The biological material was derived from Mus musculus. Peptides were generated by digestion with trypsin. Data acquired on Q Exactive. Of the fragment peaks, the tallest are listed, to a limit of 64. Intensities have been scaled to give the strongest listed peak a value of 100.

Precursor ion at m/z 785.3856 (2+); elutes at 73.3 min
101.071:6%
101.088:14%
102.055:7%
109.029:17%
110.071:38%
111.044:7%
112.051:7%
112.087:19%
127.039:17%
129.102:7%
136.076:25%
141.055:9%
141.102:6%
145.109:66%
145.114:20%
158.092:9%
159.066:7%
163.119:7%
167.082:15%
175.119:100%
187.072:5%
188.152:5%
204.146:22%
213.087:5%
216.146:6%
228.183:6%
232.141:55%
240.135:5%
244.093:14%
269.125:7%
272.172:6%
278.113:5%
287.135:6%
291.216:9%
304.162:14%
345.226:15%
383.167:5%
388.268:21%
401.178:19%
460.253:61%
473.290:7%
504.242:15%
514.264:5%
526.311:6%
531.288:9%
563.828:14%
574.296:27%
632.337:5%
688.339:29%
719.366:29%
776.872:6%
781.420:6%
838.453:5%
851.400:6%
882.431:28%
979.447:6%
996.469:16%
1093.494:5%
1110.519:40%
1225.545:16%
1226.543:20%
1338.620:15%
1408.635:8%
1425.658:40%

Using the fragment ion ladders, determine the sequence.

Converting the precursor at m/z 785.3856 (2+) to neutral mass gives 1568.757 Da.

Start at 19.018 (water plus a proton) and follow the y series from the C-terminus:
y1 175.119: +156.101 = R
y2 304.162: +129.043 = E
y4 531.288: +227.126 = a gap (could be A + R, or L/I + N, or Q + V, in either order)
y5 632.337: +101.049 = T
y6 719.366: +87.029 = S
y7 882.431: +163.065 = Y
y8 996.469: +114.038 = N
y9 1110.519: +114.050 = N
y10 1225.545: +115.026 = D
y11 1338.620: +113.075 = L/I
Difference between MH+ and the last y ion: 231.14 = S with the terminal +144.10

b ions, from the N-terminus, starting at a proton (1.007):
b1 232.141: +231.134 = S with the terminal +144.10
b2 345.226: +113.085 = L/I
b3 460.253: +115.027 = D
b4 574.296: +114.043 = N
b5 688.339: +114.043 = N
b6 851.400: +163.061 = Y

That gives [iTRAQ4plex]-SLDNNYST[gap 227.126]ER; these steps do not settle the rest. Mass does not tell L from I, so L stands for either.

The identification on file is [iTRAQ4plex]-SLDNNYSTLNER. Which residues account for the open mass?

227.126 = LN (calculated 227.127)
Whole peptide: calculated 1568.755 Da, measured 1568.757.

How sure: 0.99
Annotated peaks:
Imm-E: 102.06
Imm-R-NH3: 112.09
Imm-Y: 136.08
tag ion: 145.11
y1-NH3: 158.09
y1: 175.12
a1: 204.15
b1: 232.14
internal NE: 244.09
internal NY: 278.11
y2-NH3: 287.14
y2: 304.16
b2: 345.23
y3-NH3: 401.18
b3: 460.25
y4-NH3: 514.26
y4: 531.29
b4: 574.30
y5: 632.34
b5: 688.34
y6: 719.37
precursor-NH3++: 776.87
b6: 851.40
y7: 882.43
y8-NH3: 979.45
y8: 996.47
y9-NH3: 1093.49
y9: 1110.52
y10: 1225.55
y10 isotope: 1226.54
y11: 1338.62